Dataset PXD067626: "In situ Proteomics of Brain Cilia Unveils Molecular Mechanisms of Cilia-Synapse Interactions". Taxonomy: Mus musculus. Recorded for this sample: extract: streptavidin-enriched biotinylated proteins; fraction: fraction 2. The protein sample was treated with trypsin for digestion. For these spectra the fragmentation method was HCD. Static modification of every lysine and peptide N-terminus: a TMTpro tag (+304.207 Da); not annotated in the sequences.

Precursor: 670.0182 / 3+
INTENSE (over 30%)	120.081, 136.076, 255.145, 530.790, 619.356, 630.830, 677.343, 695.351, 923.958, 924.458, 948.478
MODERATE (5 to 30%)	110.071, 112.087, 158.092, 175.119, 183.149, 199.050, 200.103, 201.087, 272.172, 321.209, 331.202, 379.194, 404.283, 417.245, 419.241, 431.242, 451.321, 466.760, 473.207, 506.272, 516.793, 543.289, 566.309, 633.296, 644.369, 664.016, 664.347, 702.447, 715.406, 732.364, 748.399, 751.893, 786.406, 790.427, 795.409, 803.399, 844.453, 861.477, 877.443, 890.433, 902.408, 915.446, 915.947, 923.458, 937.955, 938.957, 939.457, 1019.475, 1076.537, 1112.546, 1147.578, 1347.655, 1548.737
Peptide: RAEAEAQAEELSFPR, 99%
Formula: C80[13C]7H139N23[15N]2O29; Explained intensity: 53%; Backbone bonds with an ion: 11 of 14; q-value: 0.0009; Neutral mass: 2007.033 Da; Termini: one end was not made by the enzyme; Residues the ladder does not order: R1-E3, A4-E5
Fragment annotation: 695.351 = b10 2+, 255.145 = y2-NH3, 530.790 = b7 2+, 948.478 = y8, 619.356 = y5, 630.830 = b9 2+, 120.081 = imm F, 748.399 = y6, 877.443 = y7, 175.119 = y1, 431.242 = b5 2+, 566.309 = b8 2+, 506.272 = y4, 664.347 = p-NH3 3+, 272.172 = y2, 1147.578 = y10, 786.406 = b12-H2O 2+, 644.369 = b3-NH3, 1076.537 = y9, 466.760 = b6 2+, 331.202 = b3 2+, 664.016 = p-H2O 3+, 795.409 = b12 2+, 751.893 = b11 2+, 844.453 = b5-NH3, 201.087 = int. AE, 1347.655 = y12, 715.406 = b4-NH3, 200.103 = int. AQ, 158.092 = y1-NH3, 419.241 = y3, 112.087 = imm R-NH3, 861.477 = b5